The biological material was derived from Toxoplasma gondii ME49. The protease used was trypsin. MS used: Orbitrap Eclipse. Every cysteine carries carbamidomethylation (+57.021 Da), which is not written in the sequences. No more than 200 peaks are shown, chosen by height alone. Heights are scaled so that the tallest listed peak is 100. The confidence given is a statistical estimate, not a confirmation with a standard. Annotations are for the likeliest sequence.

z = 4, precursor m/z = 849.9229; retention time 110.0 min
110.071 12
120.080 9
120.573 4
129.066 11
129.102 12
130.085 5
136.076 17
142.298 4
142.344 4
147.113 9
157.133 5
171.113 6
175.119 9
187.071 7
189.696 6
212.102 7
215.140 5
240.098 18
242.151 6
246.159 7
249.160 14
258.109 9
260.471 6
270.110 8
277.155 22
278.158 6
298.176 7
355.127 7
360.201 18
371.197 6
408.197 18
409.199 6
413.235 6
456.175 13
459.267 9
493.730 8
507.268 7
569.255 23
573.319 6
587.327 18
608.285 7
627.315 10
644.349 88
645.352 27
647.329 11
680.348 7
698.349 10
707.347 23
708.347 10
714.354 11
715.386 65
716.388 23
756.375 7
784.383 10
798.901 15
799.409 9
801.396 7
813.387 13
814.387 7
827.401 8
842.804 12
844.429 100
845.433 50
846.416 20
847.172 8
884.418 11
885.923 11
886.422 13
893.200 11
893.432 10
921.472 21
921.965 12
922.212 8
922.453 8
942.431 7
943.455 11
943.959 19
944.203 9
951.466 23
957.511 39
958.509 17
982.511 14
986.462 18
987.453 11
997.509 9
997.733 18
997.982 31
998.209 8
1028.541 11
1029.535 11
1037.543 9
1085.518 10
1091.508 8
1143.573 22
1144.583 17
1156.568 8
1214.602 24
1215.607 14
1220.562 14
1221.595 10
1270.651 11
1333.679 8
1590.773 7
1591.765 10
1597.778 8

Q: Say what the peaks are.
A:
175.119 → y1
246.159 → y2
360.201 → y3
459.267 → y4
587.327 → y5
644.349 → y6
715.386 → y7
844.429 → y8
957.511 → y9
1028.541 → y10
1143.573 → y11
1214.602 → y12
798.901 → y16(2+)
714.354 → b12(2+)
827.401 → b14(2+)
627.315 → y6-NH3
698.349 → y7-NH3
1597.778 → y29-H2O(2+)
997.982 → b17-H2O(2+)
129.066 → int AG
171.113 → int VA
187.071 → int AD
212.102 → int PN
242.151 → int GLA
249.160 → int LY-CO
258.109 → int ADA
270.110 → int PDG
277.155 → int LY
569.255 → int PDGLAD
110.071 → immonium H
120.080 → immonium F
136.076 → immonium Y
278.158 → int LY iso1
645.352 → y6 iso1
716.388 → y7 iso1
799.409 → y16(2+) iso1
845.433 → y8 iso1
958.509 → y9 iso1
1029.535 → y10 iso1
1144.583 → y11 iso1
1215.607 → y12 iso1

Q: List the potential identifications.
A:
1) SPNKHNRLYM(ox)VAEPFPDGLADAIEAGQVNAR (prob. 99%)

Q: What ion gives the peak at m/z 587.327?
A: m/z 587.327 is y5: the last 5 residues (QVNAR), charge 1+.

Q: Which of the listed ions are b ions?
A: b12 and b14.